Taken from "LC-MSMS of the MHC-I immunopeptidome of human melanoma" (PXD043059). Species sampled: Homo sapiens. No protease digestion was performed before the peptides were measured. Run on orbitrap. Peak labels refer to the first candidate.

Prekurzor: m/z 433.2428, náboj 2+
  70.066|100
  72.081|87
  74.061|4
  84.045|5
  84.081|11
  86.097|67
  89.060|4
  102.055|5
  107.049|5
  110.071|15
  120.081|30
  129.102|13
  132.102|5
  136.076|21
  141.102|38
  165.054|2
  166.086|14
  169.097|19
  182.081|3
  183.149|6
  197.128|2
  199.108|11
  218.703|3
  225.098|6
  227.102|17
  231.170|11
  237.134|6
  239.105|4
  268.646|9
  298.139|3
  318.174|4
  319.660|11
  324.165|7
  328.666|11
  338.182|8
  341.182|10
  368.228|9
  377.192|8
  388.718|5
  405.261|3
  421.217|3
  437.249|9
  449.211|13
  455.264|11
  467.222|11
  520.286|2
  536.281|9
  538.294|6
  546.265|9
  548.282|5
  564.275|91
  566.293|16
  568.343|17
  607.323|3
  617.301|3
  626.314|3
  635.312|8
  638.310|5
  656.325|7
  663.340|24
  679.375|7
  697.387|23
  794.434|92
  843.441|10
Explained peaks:
- 132.102: y1 +L
- 231.170: y2 +V
- 368.228: y3 +H
- 455.264: y4 +S
- 568.343: y5 +L
- 697.387: y6 +E
- 794.434: y7 +P
- 169.097: b2 +AP
- 298.139: b3 +E
- 635.312: b6 +LSH
- 437.249: y4-H2O
- 679.375: y6-H2O
- 388.718: y7-H2O++
- 617.301: b6-H2O
- 141.102: a2
- 607.323: a6
- 199.108: internal PE-CO
- 225.098: internal SH
- 227.102: internal PE
- 237.134: internal HV
- 324.165: internal SHV
- 338.182: internal LSH
- 467.222: internal ELSH
- 564.275: internal PELSH
- 663.340: internal PELSHV
- 70.066: P immonium
- 72.081: V immonium
- 84.045: E-H2O immonium
- 86.097: L/I immonium
- 102.055: E immonium
- 110.071: H immonium
Leading candidate: APELSHVL (prob. 99%)
Modifications: none | Explained intensity: 73% | Protein: Phosphatidylinositol 4-kinase alpha (PI4KA, P42356) | Observed mass: 864.471 Da | Stretches of unproven order: none